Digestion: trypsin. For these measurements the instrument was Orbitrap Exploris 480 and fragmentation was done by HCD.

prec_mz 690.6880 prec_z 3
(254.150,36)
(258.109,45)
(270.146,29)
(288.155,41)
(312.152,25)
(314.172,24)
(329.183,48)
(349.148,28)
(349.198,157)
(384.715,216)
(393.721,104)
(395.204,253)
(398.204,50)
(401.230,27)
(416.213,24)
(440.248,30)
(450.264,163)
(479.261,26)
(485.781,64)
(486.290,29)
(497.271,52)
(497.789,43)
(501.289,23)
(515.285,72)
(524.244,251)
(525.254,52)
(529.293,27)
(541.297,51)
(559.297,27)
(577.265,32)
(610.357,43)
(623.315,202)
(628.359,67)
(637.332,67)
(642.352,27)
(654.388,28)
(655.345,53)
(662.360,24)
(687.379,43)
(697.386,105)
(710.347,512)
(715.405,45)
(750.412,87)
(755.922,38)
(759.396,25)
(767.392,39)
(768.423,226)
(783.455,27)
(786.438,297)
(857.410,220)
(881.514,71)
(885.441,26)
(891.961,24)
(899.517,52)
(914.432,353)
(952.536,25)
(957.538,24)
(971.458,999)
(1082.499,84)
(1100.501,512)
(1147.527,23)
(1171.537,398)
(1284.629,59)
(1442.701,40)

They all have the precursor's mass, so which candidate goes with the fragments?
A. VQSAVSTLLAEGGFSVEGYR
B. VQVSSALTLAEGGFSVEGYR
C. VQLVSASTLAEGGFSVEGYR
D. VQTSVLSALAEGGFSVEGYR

D = VQTSVLSALAEGGFSVEGYR.

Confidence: almost certain, 99%
Fragment matches: {"internal-AEG": 258.109, "internal-TSV-H2O": 270.146, "internal-TSV": 288.155, "b3-NH3": 312.152, "internal-LAE": 314.172, "b3": 329.183, "internal-GGFS": 349.148, "y3": 395.204, "b4-H2O": 398.204, "b4": 416.213, "b5-H2O": 497.271, "b5": 515.285, "y4": 524.244, "y11-H2O++": 577.265, "b6-H2O": 610.357, "y5": 623.315, "b6": 628.359, "b7-H2O": 697.386, "y6": 710.347, "b7": 715.405, "b8-H2O": 768.423, "b8": 786.438, "y7": 857.410, "b9-H2O": 881.514, "b9": 899.517, "y8": 914.432, "b10-H2O": 952.536, "y9": 971.458, "y10-H2O": 1082.499, "y10": 1100.501, "y11": 1171.537, "y12": 1284.629, "y14": 1442.701}